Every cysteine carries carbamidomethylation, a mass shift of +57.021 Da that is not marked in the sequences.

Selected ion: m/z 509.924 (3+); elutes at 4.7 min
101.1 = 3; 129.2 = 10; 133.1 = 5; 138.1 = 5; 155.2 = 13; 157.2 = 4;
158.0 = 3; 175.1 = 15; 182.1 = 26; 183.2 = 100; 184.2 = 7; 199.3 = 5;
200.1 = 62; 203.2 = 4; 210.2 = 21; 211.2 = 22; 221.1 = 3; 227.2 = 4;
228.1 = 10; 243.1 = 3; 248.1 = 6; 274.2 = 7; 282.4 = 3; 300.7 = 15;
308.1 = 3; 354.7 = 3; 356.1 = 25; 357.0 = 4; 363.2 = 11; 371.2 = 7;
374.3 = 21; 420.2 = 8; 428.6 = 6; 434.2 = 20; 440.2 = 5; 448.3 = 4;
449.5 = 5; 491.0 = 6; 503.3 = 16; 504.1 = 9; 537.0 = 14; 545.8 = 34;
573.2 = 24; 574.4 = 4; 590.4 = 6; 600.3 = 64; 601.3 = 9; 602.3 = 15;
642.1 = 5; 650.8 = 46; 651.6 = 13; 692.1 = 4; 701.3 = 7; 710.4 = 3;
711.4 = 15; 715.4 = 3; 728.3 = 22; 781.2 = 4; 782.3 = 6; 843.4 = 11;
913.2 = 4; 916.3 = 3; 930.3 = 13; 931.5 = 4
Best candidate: QVPICSDQPEAKR, very strong
Modified residues: only the fixed ones
Theoretical neutral mass: 1526.7511 Da
Matched intensity: 54%
Cleavages seen: 10 of 12
Measured neutral mass: 1526.750 Da
Residues whose order the peaks leave open: Q1-V2, A11-K12
Peak identities: a1 = 101.1; y1 = 175.1; a2 = 200.1; b2-H2O = 210.2; b2-NH3 = 211.2; b2 = 228.1; y5 2+ = 300.7; b3-NH3 = 308.1; y3 = 374.3; b4-H2O = 420.2; y11 3+ = 434.2; y4 = 503.3; y9 2+ = 545.8; y5 = 600.3; y5 iso1 = 601.3; y10 2+ = 602.3; y11 2+ = 650.8; y6-NH3 = 711.4; y6 = 728.3; b7-H2O = 782.3; y7 = 843.4; y8 = 930.3; y8 iso1 = 931.5

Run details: The data also support Vero E6 genome annotation and spectral libraries for DIA and PRM assays of viral proteins. For digestion, trypsin was used. Instrument used: Orbitrap Fusion Lumos. Expect fragment mass errors of up to 0.5 m/z.